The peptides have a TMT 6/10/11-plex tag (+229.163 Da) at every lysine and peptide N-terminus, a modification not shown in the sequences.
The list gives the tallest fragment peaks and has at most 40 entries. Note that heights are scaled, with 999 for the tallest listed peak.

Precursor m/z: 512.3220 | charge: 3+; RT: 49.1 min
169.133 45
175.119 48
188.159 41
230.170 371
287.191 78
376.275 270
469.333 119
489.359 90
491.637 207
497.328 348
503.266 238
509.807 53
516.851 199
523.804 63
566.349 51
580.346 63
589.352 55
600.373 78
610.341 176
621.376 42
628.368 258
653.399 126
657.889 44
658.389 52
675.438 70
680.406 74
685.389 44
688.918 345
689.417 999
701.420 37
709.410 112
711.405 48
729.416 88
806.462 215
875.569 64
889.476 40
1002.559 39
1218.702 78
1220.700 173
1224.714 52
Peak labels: 230.170 (intact tag); 287.191 (b1); 376.275 (y1); 489.359 (y2); 503.266 (b3); 516.851 (y4++); 523.804 (b5++); 580.346 (b6++); 675.438 (y3)
Candidates:
- GTDKWIK (99%)
Modified residues: only the fixed ones; Chemical formula: C63[13C]12H122N13[15N]3O17; Calculated mass: 1533.9487 Da; Error: -3.0 ppm; Explained intensity: 26%; From protein: Bent, isoform F (bt, D1YSG0); Taxon: Drosophila melanogaster; Residues whose order the peaks leave open: T2-D3

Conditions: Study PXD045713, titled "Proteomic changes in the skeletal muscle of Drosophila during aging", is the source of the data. The sample derives from Drosophila melanogaster. Sample details: run type: fraction series; strain: w1118; material: thorax (skeletal muscle), male; mixed conditions: age 1 week and 8 weeks; fraction: 4. Enzyme used for proteolysis: trypsin. Fragmentation was carried out by HCD, with Orbitrap Fusion as the instrument.